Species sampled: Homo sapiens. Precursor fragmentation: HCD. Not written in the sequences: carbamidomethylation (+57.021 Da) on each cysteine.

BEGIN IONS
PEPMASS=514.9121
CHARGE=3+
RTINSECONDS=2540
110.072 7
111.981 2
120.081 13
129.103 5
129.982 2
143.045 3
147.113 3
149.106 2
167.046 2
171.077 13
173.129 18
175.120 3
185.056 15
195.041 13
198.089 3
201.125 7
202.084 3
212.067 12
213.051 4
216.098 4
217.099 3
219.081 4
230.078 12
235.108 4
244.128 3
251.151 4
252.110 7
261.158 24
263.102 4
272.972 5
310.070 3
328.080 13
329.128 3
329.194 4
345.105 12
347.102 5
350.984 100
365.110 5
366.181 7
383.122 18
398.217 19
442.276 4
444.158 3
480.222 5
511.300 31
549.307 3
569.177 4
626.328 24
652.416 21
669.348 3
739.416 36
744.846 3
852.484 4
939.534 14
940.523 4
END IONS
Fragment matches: 110.072 = imm. H, 129.103 = y1-H2O, 147.113 = y1, 173.129 = int. SI-CO, 198.089 = int. QS-H2O, 201.125 = int. SI, 202.084 = a2, 212.067 = b2-H2O, 213.051 = b2-NH3, 216.098 = int. QS, 230.078 = b2, 244.128 = y2-NH3, 251.151 = int. LH, 252.110 = int. HN, 261.158 = y2, 328.080 = b3-NH3, 345.105 = b3, 366.181 = int. DLH, 398.217 = y3, 480.222 = int. DLHN, 511.300 = y4, 626.328 = y5, 739.416 = y6, 939.534 = y8
Putative peptide: DNDMQSILDLHNK
Probability: 99%
Formula: C63H103N19O24S
Organism: Homo sapiens
Order not shown by the fragments: D1-N2, M4-Q5, S6-I7